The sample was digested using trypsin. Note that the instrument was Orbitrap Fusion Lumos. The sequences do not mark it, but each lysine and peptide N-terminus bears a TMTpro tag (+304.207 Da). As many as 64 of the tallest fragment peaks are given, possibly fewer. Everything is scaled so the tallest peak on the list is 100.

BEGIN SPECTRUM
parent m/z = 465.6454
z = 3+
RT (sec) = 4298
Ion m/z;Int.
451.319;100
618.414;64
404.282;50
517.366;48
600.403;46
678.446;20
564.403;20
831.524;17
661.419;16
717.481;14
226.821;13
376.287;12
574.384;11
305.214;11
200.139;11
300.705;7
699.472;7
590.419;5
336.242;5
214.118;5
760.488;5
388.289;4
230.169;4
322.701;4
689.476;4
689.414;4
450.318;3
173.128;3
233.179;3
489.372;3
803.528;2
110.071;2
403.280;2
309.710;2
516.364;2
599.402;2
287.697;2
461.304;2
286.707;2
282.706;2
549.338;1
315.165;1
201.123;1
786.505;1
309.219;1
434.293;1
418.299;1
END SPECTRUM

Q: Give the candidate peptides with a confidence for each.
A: {"VLTVNIK": "98%"}

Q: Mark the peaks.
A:
- 451.319: y1
- 564.403: y2
- 282.706: y2^2
- 678.446: y3
- 404.282: b1
- 517.366: b2
- 618.414: b3
- 717.481: b4
- 831.524: b5
- 434.293: y1-NH3
- 661.419: y3-NH3
- 760.488: y4-NH3
- 600.403: b3-H2O
- 699.472: b4-H2O
- 376.287: a1
- 489.372: a2
- 590.419: a3
- 803.528: a5
- 173.128: int. TV-CO
- 201.123: int. TV
- 214.118: int. VN
- 315.165: int. TVN
- 305.214: intact tag